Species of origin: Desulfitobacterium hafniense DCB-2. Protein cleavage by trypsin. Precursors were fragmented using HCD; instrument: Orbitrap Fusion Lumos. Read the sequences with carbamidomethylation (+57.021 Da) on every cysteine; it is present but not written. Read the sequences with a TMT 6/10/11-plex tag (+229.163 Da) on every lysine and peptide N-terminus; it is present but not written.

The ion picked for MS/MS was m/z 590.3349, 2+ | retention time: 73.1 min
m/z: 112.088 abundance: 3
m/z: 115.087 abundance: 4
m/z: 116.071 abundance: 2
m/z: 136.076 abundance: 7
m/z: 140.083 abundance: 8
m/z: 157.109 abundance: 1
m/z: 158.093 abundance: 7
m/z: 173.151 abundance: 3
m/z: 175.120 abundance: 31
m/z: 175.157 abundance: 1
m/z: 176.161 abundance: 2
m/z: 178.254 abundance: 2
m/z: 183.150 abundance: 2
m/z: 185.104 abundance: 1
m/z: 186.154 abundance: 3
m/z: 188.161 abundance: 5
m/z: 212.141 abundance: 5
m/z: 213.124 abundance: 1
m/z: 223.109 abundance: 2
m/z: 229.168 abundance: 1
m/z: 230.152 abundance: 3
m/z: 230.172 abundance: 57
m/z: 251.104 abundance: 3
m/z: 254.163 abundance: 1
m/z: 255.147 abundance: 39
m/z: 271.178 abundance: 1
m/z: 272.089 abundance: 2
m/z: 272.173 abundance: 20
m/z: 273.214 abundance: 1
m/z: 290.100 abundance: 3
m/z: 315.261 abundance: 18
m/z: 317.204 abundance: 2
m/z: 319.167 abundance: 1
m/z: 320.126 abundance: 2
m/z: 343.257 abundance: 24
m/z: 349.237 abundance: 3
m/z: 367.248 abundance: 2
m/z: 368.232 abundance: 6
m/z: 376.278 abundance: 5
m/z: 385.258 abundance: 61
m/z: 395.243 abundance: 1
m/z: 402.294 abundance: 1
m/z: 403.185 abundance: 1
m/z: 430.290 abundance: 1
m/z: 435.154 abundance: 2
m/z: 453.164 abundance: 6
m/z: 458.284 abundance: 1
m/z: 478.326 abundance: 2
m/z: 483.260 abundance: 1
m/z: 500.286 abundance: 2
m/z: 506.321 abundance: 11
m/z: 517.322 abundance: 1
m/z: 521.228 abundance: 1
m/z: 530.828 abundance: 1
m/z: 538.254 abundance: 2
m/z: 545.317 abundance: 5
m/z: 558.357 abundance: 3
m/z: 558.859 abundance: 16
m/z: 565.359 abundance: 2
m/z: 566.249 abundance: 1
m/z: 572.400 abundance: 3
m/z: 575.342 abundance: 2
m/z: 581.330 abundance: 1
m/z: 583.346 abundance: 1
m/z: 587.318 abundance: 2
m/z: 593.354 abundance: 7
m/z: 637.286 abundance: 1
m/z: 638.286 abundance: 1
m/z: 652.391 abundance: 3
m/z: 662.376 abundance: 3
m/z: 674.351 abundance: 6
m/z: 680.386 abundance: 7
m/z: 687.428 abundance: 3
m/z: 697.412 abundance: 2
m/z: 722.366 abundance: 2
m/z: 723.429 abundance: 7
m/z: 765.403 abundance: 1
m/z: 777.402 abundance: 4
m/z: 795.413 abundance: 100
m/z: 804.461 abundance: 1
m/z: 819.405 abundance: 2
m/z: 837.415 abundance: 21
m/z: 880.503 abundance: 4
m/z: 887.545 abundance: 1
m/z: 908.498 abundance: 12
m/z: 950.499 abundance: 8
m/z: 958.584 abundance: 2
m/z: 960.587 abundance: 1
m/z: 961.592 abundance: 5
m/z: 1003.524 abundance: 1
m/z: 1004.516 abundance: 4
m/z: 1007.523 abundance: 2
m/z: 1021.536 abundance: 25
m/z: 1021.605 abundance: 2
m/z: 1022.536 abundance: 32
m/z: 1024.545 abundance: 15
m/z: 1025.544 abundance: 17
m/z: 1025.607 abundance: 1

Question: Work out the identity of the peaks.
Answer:
175.120	y1
272.173	y2
385.258	y3
500.286	y4
587.318	y5
674.351	y6
837.415	y7
343.257	b1
506.321	b2
593.354	b3
680.386	b4
795.413	b5
908.498	b6
157.109	y1-H2O
158.093	y1-NH3
254.163	y2-H2O
255.147	y2-NH3
367.248	y3-H2O
368.232	y3-NH3
483.260	y4-NH3
819.405	y7-H2O
575.342	b3-H2O
662.376	b4-H2O
777.402	b5-H2O
315.261	a1
478.326	a2
565.359	a3
652.391	a4
880.503	a6
581.330	prec-H2O 2+
223.109	int YS-CO
251.104	int YS
272.089	int SSD-H2O
290.100	int SSD
403.185	int SSDL
453.164	int YSSD
112.088	imm. R-NH3
136.076	imm. Y
230.172	tag ion

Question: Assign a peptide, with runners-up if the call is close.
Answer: IYSSDLPR
P(correct): 0.99

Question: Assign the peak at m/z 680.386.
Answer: m/z 680.386 = b4; the first 4 residues (IYSS), charge 1+.

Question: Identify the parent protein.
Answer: Phosphoglycerate mutase (Dhaf_2989, B8FYT9), residues 51 to 58.